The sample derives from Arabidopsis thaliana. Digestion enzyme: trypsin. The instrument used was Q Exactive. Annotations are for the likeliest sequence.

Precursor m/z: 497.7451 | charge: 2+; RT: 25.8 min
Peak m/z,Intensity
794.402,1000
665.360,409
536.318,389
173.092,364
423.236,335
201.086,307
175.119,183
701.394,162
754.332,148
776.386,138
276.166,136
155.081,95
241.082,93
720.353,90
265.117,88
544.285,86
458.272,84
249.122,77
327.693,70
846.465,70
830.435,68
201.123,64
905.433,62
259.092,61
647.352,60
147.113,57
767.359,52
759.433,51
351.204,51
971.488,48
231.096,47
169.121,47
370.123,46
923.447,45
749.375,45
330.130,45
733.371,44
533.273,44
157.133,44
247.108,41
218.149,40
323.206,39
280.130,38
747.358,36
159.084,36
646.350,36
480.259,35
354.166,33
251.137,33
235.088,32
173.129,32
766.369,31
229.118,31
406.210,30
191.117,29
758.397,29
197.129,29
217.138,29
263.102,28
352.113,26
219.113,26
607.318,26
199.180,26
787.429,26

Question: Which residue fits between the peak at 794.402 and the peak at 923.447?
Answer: That is a gap of 129.045, so it matches glutamate (E) (residue mass 129.043).

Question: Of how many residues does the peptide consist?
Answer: 8 residues in total.

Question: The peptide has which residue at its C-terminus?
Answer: Residue: arginine (R).

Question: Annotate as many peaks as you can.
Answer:
| m/z | ion |
|---|---|
| 175.119 | y1 +R |
| 276.166 | y2 +T |
| 423.236 | y3 +F |
| 536.318 | y4 +L |
| 665.360 | y5 +E |
| 794.402 | y6 +E |
| 923.447 | y7 +E |
| 201.086 | b2 +AE |
| 330.130 | b3 +E |
| 406.210 | y3-NH3 |
| 647.352 | y5-H2O |
| 776.386 | y6-H2O |
| 905.433 | y7-H2O |
| 173.092 | a2 |
| 231.096 | int EE-CO |
| 241.082 | int EE-H2O |
| 249.122 | int FT |
| 259.092 | int EE |

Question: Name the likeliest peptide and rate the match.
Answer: AEEELFTR
P(correct): 0.99

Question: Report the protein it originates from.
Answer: (thale cress) hypothetical protein (AT9943_LOCUS623, A0A7G2DRZ1), residues 254 to 261 (other genes whose proteins hold it: 2).